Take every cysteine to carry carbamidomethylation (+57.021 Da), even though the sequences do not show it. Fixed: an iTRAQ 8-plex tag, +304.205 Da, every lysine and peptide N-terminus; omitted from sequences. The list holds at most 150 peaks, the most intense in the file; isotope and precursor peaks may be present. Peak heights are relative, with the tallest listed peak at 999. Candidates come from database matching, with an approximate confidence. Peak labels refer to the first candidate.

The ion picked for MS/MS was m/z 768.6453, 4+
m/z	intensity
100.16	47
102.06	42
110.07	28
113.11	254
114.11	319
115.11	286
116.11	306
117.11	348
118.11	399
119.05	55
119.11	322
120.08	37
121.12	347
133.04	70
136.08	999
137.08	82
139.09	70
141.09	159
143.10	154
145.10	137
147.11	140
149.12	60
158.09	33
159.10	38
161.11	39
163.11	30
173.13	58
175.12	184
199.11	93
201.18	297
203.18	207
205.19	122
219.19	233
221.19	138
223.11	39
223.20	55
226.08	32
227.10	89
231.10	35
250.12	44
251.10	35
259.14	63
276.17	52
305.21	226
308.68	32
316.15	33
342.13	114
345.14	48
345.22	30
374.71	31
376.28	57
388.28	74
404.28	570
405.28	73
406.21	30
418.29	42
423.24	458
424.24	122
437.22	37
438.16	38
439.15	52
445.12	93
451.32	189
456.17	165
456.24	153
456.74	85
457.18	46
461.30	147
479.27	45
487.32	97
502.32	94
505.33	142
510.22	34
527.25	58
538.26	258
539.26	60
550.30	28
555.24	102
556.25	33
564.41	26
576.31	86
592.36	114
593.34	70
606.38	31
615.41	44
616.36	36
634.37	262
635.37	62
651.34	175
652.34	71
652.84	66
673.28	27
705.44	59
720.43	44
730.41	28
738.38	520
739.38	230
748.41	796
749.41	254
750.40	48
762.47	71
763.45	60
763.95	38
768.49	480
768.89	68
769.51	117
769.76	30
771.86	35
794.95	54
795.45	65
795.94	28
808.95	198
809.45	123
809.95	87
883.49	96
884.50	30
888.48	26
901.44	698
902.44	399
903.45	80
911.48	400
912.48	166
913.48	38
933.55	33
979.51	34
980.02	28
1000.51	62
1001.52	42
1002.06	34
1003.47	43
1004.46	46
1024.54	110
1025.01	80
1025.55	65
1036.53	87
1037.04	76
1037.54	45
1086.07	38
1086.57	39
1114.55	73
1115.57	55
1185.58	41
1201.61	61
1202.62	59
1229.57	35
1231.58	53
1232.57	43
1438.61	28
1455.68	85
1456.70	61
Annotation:
y1 +R	175.12
y2 +T	276.17
y3 +F	423.24
y4 +D	538.26
y5 +I	651.34
y6 +S	738.38
y7 +Y	901.44
y8 +V	1000.51
y9 +N	1114.55
y10 +D	1229.57
y12 +PE	1455.68
b1 +V	404.28
b2 +T	505.33
b3 +E	634.37
b4 +N	748.41
b5 +Y	911.48
b8^2+ +LCK	808.95
b11^2+ +PED	979.51
b12^2+ +N	1036.53
b13^2+ +V	1086.07
y1-NH3	158.09
y2-NH3	259.14
y3-NH3	406.21
b2-H2O	487.32
b3-H2O	616.36
b4-H2O	730.41
a1	376.28
a3	606.38
a5	883.49
internal PE-CO	199.11
internal YS-CO	223.11
internal PE	227.10
internal TE	231.10
internal YS	251.10
internal SID	316.15
internal PED	342.13
internal TEN	345.14
internal PEDN	456.17
internal PEDNV	555.24
internal CK	593.34
E immonium	102.06
C(cam) immonium	133.04
Y immonium	136.08
tag ion	305.21
reporter ion	113.11
reporter ion	114.11
reporter ion	115.11
reporter ion	116.11
reporter ion	117.11
reporter ion	118.11
reporter ion	119.11
reporter ion	121.12
Y immonium iso1	137.08
b1 iso1	405.28
y3 iso1	424.24
internal PEDN iso1	457.18
y4 iso1	539.26
internal PEDNV iso1	556.25
b3 iso1	635.37
y5 iso1	652.34
y6 iso1	739.38
b4 iso1	749.41
b4 iso2	750.40
b8^2+ iso1	809.45
b8^2+ iso2	809.95
a5 iso1	884.50
y7 iso1	902.44
y7 iso2	903.45
b5 iso1	912.48
b5 iso2	913.48
b11^2+ iso1	980.02
y8 iso1	1001.52
b12^2+ iso1	1037.04
b12^2+ iso2	1037.54
b13^2+ iso1	1086.57
y9 iso1	1115.57
y12 iso1	1456.70
Rank 1: VTENYLCKPEDNVYSIDFTR - 0.99
Molecular formula: C122[13C]14H211N33[15N]2O43S
Calculated monoisotopic mass: 3070.5531 Da
Backbone bonds with an ion: 16 of 19

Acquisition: Species: Rattus rattus. Recorded for this sample: material: INS-1E insulinoma cells; strain: INS-1E. Proteins were subjected to digestion with trypsin. MS instrument: LTQ Orbitrap Velos | fragmentation: HCD.